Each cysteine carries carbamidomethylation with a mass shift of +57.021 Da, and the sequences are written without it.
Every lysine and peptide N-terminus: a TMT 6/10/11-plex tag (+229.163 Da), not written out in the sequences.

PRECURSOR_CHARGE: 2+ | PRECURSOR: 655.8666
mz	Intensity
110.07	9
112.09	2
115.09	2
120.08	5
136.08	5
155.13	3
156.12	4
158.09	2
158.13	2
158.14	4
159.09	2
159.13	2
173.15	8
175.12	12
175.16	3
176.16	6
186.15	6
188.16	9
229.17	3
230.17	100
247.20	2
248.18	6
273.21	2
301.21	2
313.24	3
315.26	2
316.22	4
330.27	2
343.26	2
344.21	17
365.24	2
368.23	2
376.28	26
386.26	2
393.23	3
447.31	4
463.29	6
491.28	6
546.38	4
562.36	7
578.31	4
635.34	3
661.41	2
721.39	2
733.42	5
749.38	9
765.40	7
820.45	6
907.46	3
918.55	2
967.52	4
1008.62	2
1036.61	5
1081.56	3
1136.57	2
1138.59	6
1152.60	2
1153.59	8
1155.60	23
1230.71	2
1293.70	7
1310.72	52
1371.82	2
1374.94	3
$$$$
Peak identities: {"376.28": "y1 +K", "562.36": "y2 +W", "733.42": "y4 +GN", "820.45": "y5 +S", "967.52": "y6 +F", "344.21": "b1 +N", "491.28": "b2 +F", "578.31": "b3 +S", "635.34": "b4 +G", "749.38": "b5 +N", "316.22": "a1", "463.29": "a2", "721.39": "a5", "1310.72": "precursor", "120.08": "F immonium", "159.09": "W immonium", "230.17": "intact tag"}
Best hit: NFSGNWK, 99%
Modifications: only the fixed ones
Monoisotopic mass: 1309.7185 Da
Bonds covered: 6 of 6
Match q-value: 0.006
Taxon: Homo sapiens
Neutral mass: 1309.719 Da
Cleavage: one end was not made by the enzyme

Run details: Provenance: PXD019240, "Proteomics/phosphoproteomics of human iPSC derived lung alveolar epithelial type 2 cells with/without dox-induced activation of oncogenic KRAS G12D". Species sampled: Homo sapiens. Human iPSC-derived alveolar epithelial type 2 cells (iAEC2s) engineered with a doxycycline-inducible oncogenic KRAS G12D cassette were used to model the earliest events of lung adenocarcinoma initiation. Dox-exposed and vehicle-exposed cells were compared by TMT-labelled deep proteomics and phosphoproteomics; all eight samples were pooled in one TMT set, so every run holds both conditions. Sample details: strain: iPSC line with NKX2-1 GFP and SFTPC tdTomato reporters; material: iPSC-derived alveolar epithelial type 2 cells; genotype: doxycycline-inducible KRAS G12D in AAVS1; extract: whole proteome; tmt mix: doxycycline vs vehicle. Proteins were cut into peptides with trypsin. Spectra were acquired on Q Exactive HF-X. Multiply charged fragments may be listed at their singly charged m/z, since the data were charge-deconvoluted.